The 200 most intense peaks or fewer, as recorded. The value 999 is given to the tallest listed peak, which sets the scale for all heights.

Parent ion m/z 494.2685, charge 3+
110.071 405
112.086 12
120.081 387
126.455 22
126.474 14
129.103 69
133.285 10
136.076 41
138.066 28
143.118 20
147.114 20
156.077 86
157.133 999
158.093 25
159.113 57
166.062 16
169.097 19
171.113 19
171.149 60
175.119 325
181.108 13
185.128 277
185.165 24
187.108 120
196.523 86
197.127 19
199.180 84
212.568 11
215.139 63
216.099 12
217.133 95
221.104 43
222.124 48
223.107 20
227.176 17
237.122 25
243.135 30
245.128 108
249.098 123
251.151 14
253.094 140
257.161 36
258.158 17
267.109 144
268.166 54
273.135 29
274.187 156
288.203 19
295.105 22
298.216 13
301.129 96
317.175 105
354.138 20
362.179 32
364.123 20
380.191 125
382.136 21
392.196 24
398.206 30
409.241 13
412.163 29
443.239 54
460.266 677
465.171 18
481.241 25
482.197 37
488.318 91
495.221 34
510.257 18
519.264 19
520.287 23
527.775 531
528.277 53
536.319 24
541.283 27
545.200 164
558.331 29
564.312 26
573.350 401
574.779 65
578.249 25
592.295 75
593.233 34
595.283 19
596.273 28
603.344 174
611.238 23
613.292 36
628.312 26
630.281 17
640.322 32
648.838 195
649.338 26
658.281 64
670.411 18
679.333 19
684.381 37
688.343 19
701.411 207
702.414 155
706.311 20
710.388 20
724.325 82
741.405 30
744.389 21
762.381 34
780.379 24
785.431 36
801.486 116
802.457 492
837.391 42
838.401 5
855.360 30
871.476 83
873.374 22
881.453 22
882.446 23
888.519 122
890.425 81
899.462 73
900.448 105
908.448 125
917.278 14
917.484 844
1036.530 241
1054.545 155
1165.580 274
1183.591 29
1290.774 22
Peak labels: 175.12 (y1 +R); 274.19 (y2 +V); 460.27 (y3 +W); 573.35 (y4 +I); 701.41 (y5 +Q); 802.46 (y6 +T); 917.48 (y7 +N(+0.98)); 1054.55 (y8 +H); 527.78 (y8(2+)); 1183.59 (y9 +E); 592.30 (y9(2+)); 648.84 (y10(2+) +I); 185.13 (b2 +AL); 564.31 (b5 +IEH); 908.45 (b8 +N(+0.98)TQ); 158.09 (y1-NH3); 257.16 (y2-NH3); 443.24 (y3-NH3); 222.12 (y3-NH3(2+)); 684.38 (y5-NH3); 785.43 (y6-NH3); 1036.53 (y8-H2O); 519.26 (y8-NH3(2+)); 1165.58 (y9-H2O); 640.32 (y10-NH3(2+)); 409.24 (b4-H2O); 762.38 (b7-H2O); 157.13 (a2); 536.32 (a5); 199.18 (internal LI-CO); 215.14 (internal IE-CO); 227.18 (internal LI); 243.14 (internal IE); 249.10 (internal EH-H2O); 253.09 (internal HN(+0.98)); 267.11 (internal EH); 354.14 (internal HN(+0.98)T); 364.12 (internal EHN(+0.98)-H2O); 380.19 (internal IEH); 382.14 (internal EHN(+0.98)); 482.20 (internal HN(+0.98)TQ); 495.22 (internal IEHN(+0.98)); 110.07 (imm(H)); 112.09 (imm(R-NH3)); 528.28 (y8(2+)+i); 649.34 (y10(2+)+i); 702.41 (y5+i)
What it could be: {"ALIEHN(+0.98)TQIWVR": "99%"}
Modified residues: deamidation on N6; Calculated mass: 1479.7834 Da; Matched intensity: 67%; Protein: ATP citrate synthase (acl2, A0A8S8ZNP2); Protein's organism: Sordaria macrospora; Measured neutral mass: 1479.784 Da; Stretches of unproven order: A1-L2

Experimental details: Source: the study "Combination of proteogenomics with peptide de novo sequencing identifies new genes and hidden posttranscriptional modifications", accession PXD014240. Sampled organism(s): Sordaria macrospora. Sample details: strain: R19027 (wild type); genotype: wild type; genome: PRJNA391581; material: mycelium; time: 7 days; medium: BMM liquid medium; method: trypsin digestion, pH 8. Peptides were produced with trypsin as the protease.